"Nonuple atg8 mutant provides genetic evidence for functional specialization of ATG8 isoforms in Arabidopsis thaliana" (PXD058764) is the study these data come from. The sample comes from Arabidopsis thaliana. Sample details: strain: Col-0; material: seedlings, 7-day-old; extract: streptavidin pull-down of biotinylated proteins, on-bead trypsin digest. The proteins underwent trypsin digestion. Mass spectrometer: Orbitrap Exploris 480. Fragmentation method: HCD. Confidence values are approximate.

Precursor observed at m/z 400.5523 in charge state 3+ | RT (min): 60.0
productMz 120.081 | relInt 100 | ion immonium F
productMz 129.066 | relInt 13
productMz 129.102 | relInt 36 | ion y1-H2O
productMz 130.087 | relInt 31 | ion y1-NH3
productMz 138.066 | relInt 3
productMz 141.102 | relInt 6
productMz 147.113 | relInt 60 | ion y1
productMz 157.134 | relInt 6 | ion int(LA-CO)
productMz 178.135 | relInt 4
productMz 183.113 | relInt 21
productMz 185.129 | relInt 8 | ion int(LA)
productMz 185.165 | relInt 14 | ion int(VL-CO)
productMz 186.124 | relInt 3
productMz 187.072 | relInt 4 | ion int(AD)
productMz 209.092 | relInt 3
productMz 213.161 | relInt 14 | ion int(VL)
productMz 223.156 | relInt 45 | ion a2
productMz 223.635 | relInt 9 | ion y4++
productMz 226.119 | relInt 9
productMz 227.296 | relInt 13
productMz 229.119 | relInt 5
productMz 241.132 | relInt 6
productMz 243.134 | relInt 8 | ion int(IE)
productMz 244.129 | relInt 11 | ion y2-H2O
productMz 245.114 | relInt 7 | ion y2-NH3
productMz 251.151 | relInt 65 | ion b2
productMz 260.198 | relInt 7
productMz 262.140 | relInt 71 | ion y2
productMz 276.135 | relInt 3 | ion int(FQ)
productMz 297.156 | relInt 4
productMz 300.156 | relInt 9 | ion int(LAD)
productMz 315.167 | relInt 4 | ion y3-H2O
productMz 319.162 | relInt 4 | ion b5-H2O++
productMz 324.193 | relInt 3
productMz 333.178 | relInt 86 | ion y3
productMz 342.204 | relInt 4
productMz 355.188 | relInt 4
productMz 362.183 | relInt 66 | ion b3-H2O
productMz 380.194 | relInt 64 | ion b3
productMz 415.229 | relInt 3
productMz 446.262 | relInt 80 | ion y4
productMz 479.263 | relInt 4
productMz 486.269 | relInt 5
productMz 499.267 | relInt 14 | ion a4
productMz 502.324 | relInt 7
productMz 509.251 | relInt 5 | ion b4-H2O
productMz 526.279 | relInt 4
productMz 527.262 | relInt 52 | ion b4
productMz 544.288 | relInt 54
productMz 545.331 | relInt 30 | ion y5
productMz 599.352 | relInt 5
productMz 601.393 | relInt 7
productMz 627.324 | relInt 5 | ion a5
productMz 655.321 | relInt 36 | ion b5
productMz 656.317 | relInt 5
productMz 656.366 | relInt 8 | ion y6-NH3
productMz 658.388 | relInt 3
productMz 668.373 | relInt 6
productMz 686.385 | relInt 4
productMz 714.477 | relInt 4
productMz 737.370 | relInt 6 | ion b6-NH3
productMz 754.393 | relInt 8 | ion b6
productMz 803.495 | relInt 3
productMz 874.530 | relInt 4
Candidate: HIEFQVLADK [99%]
Modifications: none
Elemental formula: C55H86N14O16
Calculated monoisotopic mass: 1198.6346 Da
Mass error: +0.4 ppm
Matched intensity: 81%
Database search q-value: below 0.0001
Precursor neutral mass: 1198.635 Da
Stretches of unproven order: H1-I2